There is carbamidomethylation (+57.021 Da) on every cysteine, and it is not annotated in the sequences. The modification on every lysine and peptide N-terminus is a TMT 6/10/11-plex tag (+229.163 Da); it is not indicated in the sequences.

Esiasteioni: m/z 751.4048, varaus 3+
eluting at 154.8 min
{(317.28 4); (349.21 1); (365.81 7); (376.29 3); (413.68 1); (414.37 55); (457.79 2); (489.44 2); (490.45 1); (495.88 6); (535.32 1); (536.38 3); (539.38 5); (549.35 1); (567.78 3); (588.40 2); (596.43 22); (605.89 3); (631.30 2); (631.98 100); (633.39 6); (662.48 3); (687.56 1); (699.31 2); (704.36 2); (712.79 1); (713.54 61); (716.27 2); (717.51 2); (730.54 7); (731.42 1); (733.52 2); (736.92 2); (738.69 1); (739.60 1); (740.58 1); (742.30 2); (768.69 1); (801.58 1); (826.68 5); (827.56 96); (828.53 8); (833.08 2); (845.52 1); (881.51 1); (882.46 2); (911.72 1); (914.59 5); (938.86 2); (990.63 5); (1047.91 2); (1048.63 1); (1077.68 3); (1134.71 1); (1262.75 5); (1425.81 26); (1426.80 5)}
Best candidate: LCNALLYGGAYPPPCK - 99%
Elemental formula: C97[13C]8H164N22[15N]2O26S2
Matched intensity: 89%
Source protein: Ski oncogene (SKI, P12755)
Protein positions: 185-200
Species: Homo sapiens
Stretches of unproven order: L1-L6
Labelled peaks:
{(317.28 4) [y3 2+]; (349.21 1) [?]; (365.81 7) [y4 2+]; (376.29 3) [y1]; (413.68 1) [?]; (414.37 55) [y5 2+]; (457.79 2) [?]; (489.44 2) [?]; (490.45 1) [?]; (495.88 6) [y6 2+]; (535.32 1) [?]; (536.38 3) [y2]; (539.38 5) [b7 2+]; (549.35 1) [?]; (567.78 3) [b8 2+]; (588.40 2) [?]; (596.43 22) [b9 2+]; (605.89 3) [?]; (631.30 2) [?]; (631.98 100) [b10 2+]; (633.39 6) [y3]; (662.48 3) [?]; (687.56 1) [?]; (699.31 2) [?]; (704.36 2) [?]; (712.79 1) [?]; (713.54 61) [b11 2+]; (716.27 2) [?]; (717.51 2) [?]; (730.54 7) [y4]; (731.42 1) [y4 M+1]; (733.52 2) [?]; (736.92 2) [?]; (738.69 1) [?]; (739.60 1) [?]; (740.58 1) [?]; (742.30 2) [?]; (768.69 1) [?]; (801.58 1) [?]; (826.68 5) [?]; (827.56 96) [y5]; (828.53 8) [y5 M+1]; (833.08 2) [?]; (845.52 1) [?]; (881.51 1) [?]; (882.46 2) [?]; (911.72 1) [?]; (914.59 5) [b6]; (938.86 2) [?]; (990.63 5) [y6]; (1047.91 2) [?]; (1048.63 1) [?]; (1077.68 3) [b7]; (1134.71 1) [b8]; (1262.75 5) [b10]; (1425.81 26) [b11]; (1426.80 5) [b11 M+1]}

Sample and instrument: Taxon: Homo sapiens. Digestion of the proteins employed trypsin. Instrument and fragmentation method: Orbitrap Fusion Lumos, CID. Fragment masses are of low resolution, good to about 0.5 m/z.